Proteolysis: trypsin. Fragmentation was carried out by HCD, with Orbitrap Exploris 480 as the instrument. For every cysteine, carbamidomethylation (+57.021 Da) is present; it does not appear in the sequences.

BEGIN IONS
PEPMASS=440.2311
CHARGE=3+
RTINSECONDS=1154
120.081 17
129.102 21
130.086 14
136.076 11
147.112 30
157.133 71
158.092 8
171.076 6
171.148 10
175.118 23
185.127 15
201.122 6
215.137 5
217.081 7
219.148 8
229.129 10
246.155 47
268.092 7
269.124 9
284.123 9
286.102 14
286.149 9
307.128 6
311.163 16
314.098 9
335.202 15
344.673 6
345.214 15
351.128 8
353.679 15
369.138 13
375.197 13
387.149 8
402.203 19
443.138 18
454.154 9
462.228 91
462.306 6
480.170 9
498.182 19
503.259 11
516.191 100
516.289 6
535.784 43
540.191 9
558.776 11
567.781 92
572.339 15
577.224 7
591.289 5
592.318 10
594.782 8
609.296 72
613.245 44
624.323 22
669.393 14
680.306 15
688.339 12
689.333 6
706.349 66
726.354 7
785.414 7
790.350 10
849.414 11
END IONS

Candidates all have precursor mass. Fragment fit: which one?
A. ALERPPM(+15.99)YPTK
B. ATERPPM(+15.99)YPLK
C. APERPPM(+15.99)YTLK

A

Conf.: 99%
Fragment annotation:
129.102  y1-18
130.086  y1-17
136.076  Y immonium
147.112  y1
157.133  a2
185.127  b2
345.214  y3
503.259  y8^2
535.784  y9-64^2
558.776  y9-18^2
567.781  y9^2
624.323  y10^2
785.414  y7-64
849.414  y7